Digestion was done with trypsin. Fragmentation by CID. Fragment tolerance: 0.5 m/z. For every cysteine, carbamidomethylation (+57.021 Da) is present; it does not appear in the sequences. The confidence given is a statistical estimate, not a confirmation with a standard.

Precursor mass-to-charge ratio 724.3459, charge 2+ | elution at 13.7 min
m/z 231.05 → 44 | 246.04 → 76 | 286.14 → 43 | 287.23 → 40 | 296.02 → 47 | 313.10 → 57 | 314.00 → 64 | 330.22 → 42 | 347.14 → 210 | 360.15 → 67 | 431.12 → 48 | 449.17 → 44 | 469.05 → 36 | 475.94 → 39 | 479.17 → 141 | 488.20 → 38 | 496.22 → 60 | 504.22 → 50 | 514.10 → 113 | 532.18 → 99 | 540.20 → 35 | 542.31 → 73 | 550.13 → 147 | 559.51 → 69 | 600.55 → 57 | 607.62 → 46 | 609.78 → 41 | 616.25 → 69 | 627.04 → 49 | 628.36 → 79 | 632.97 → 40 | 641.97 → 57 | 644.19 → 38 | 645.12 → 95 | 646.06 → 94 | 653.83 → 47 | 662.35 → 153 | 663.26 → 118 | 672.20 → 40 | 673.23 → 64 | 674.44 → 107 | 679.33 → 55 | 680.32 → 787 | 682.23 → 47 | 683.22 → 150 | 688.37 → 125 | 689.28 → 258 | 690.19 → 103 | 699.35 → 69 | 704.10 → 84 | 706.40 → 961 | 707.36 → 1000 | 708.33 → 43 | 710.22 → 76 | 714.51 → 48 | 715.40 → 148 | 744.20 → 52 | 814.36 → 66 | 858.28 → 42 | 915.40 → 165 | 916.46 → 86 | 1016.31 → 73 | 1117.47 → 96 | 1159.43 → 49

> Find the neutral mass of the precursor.
Using (m/z − 1.00728) × 2, the mass is 1446.677 Da.

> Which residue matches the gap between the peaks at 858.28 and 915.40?
A difference of 57.12 is observed; it matches glycine (G), residue mass 57.02.

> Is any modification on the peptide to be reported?
No, there is none to report.

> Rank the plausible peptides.
1) AGTTTTGGGAGGAAQGGR [firm]

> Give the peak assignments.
{"y5": 488.20, "y7": 616.25, "y8": 673.23, "y9": 744.20, "y11": 858.28, "y12": 915.40, "y13": 1016.31, "y14": 1117.47, "y15++": 609.78, "y17++": 689.28, "b9": 704.10, "b15": 1159.43, "y6-NH3": 542.31, "b4-H2O": 313.10, "b11-H2O": 814.36, "p-H2O++": 715.40, "y12 isotope": 916.46}

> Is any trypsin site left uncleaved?
There are none.

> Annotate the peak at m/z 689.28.
Ion y17++ is the peak at m/z 689.28: the last 17 residues (GTTTTGGGAGGAAQGGR), charge 2+.

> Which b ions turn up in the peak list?
b9 and b15.